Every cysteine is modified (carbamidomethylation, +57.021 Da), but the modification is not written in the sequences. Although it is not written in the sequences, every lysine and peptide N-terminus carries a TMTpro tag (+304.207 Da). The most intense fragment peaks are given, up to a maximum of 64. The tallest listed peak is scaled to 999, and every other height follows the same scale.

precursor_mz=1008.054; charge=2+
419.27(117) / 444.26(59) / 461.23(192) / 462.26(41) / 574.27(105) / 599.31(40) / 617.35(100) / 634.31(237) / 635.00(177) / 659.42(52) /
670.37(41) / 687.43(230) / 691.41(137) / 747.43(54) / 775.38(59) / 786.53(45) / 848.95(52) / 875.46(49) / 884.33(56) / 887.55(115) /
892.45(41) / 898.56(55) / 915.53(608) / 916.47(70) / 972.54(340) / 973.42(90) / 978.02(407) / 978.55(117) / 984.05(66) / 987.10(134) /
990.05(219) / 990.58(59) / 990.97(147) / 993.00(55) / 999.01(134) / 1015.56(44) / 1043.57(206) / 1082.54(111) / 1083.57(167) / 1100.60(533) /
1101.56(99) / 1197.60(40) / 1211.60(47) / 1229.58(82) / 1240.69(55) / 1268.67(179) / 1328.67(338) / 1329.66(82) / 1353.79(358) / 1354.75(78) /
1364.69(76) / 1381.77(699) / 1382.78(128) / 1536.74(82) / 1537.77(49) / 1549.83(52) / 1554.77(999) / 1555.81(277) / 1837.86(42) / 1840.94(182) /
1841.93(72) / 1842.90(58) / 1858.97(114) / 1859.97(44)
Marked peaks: b(1)+ = 461.23 | b(1)+ isotope = 462.26 | b(8)++ = 599.31 | y(6)-NH3+ = 617.35 | y(6)+ = 634.31 | b(9)++ = 635.00 | a(3)+ = 659.42 | b(3)-NH3+ = 670.37 | b(3)+ = 687.43 | b(10)++ = 691.41 | y(7)+ = 747.43 | b(12)++ = 775.38 | b(4)+ = 786.53 | b(13)++ = 848.95 | y(9)+ = 875.46 | a(5)+ = 887.55 | b(14)++ = 892.45 | b(5)-NH3+ = 898.56 | b(5)+ = 915.53 | b(5)+ isotope = 916.47 | y(10)+ = 972.54 | y(10)+ isotope = 973.42 | prec-H2O++ = 999.01 | a(6)+ = 1015.56 | b(6)+ = 1043.57 | y(11)-H2O+ = 1082.54 | y(11)-NH3+ = 1083.57 | y(11)+ = 1100.60 | y(11)+ isotope = 1101.56 | b(8)+ = 1197.60 | y(12)-H2O+ = 1211.60 | y(12)+ = 1229.58 | a(9)+ = 1240.69 | b(9)+ = 1268.67 | y(13)+ = 1328.67 | y(13)+ isotope = 1329.66 | a(10)+ = 1353.79 | b(10)-NH3+ = 1364.69 | b(10)+ = 1381.77 | b(10)+ isotope = 1382.78 | y(15)-H2O+ = 1536.74 | b(12)+ = 1549.83 | y(15)+ = 1554.77 | y(15)+ isotope = 1555.81 | b(15)+ = 1840.94 | b(15)+ isotope = 1841.93
Candidate peptides:
#1 RPEVEQPGAIPAFSGR - almost certain, 99%
PTMs: only the fixed ones
Chemical formula: C83[13C]7H144N24[15N]2O26
Calculated mass: 2014.0921 Da
Intensity explained: 80%
Bonds covered: 13 of 15
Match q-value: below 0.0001
Protein match: phospholipase C (KY5_5660, A0A291QGJ5)
Location: 485-500
Organism: Streptomyces formicae

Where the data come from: The origin of the sample is Streptomyces formicae. Recorded for this sample: material: whole-cell biomass; medium: SFM agar; time: 5 days growth. Digested with trypsin. Peptides were fragmented with CID and the spectra were recorded on Orbitrap Eclipse. MS2 resolution: low (0.5 m/z tolerance).